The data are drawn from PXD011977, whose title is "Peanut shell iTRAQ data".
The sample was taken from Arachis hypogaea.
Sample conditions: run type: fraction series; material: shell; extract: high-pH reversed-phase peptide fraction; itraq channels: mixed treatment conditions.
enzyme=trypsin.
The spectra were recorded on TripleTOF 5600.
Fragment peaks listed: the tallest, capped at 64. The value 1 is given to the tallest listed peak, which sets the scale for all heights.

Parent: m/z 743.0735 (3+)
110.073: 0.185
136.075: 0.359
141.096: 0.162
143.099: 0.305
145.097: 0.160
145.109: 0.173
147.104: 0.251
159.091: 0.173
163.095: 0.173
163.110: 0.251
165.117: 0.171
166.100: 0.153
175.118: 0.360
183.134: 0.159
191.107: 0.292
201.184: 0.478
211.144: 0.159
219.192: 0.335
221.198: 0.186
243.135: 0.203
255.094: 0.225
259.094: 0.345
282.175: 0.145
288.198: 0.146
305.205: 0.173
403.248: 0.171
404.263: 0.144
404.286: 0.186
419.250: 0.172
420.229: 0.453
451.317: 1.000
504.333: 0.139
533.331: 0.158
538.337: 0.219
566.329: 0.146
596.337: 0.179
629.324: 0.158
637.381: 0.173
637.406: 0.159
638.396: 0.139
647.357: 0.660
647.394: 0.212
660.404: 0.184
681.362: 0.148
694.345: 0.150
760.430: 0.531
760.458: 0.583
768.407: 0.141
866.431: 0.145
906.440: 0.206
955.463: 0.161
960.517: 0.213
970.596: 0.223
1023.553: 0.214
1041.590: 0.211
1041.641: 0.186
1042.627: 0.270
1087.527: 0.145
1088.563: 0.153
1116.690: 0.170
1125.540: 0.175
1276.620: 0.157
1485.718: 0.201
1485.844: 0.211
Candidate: (itraq8)-DLNLPLAVTDSM(ox)WK(itraq8) (confident, 99%)
Calculated mass: 2226.2180 Da; Bond coverage: 8 of 13; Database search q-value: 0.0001; Neutral mass: 2226.199 Da
Peaks accounted for:
110.073: 0.185 (?)
136.075: 0.359 (?)
141.096: 0.162 (?)
143.099: 0.305 (?)
145.097: 0.160 (?)
145.109: 0.173 (?)
147.104: 0.251 (?)
159.091: 0.173 (immonium W)
163.095: 0.173 (?)
163.110: 0.251 (?)
165.117: 0.171 (?)
166.100: 0.153 (?)
175.118: 0.360 (?)
183.134: 0.159 (?)
191.107: 0.292 (?)
201.184: 0.478 (?)
211.144: 0.159 (?)
219.192: 0.335 (?)
221.198: 0.186 (?)
243.135: 0.203 (?)
255.094: 0.225 (?)
259.094: 0.345 (?)
282.175: 0.145 (?)
288.198: 0.146 (?)
305.205: 0.173 (?)
403.248: 0.171 (?)
404.263: 0.144 (?)
404.286: 0.186 (?)
419.250: 0.172 (?)
420.229: 0.453 (?)
451.317: 1.000 (y1)
504.333: 0.139 (?)
533.331: 0.158 (b2)
538.337: 0.219 (?)
566.329: 0.146 (?)
596.337: 0.179 (?)
629.324: 0.158 (y8 2+)
637.381: 0.173 (?)
637.406: 0.159 (y2)
638.396: 0.139 (?)
647.357: 0.660 (b3)
647.394: 0.212 (?)
660.404: 0.184 (?)
681.362: 0.148 (?)
694.345: 0.150 (?)
760.430: 0.531 (?)
760.458: 0.583 (b4)
768.407: 0.141 (?)
866.431: 0.145 (?)
906.440: 0.206 (?)
955.463: 0.161 (?)
960.517: 0.213 (?)
970.596: 0.223 (b6)
1023.553: 0.214 (y6-CH4SO)
1041.590: 0.211 (?)
1041.641: 0.186 (b7)
1042.627: 0.270 (?)
1087.527: 0.145 (y6)
1088.563: 0.153 (?)
1116.690: 0.170 (?)
1125.540: 0.175 (?)
1276.620: 0.157 (?)
1485.718: 0.201 (?)
1485.844: 0.211 (?)